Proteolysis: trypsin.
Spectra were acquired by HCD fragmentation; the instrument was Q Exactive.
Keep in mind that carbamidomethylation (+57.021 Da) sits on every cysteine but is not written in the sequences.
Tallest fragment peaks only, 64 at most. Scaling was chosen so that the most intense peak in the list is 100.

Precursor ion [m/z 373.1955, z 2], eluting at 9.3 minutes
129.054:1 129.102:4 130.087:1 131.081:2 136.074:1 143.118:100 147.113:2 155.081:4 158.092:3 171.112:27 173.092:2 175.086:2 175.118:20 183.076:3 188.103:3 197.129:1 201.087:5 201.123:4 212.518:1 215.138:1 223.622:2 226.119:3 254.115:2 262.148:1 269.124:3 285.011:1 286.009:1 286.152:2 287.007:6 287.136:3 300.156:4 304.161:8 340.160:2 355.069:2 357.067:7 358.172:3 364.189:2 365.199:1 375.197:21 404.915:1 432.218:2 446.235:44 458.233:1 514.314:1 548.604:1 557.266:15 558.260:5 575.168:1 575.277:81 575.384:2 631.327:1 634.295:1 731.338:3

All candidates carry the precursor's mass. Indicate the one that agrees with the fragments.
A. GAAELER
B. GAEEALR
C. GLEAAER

Candidate C: GLEAAER. Matched b and y ion counts: 2 for A, 1 for B and 8 for C.

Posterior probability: 95%
Peak identities:
143.118: a2
158.092: y1-NH3
171.112: b2
173.092: int EA-CO
175.118: y1
183.076: int EA-H2O
201.087: int EA
223.622: y4^2
286.152: y2-H2O
287.136: y2-NH3
300.156: b3
304.161: y2
358.172: y3-NH3
364.189: precursor-H2O^2
375.197: y3
446.235: y4
557.266: y5-H2O
575.277: y5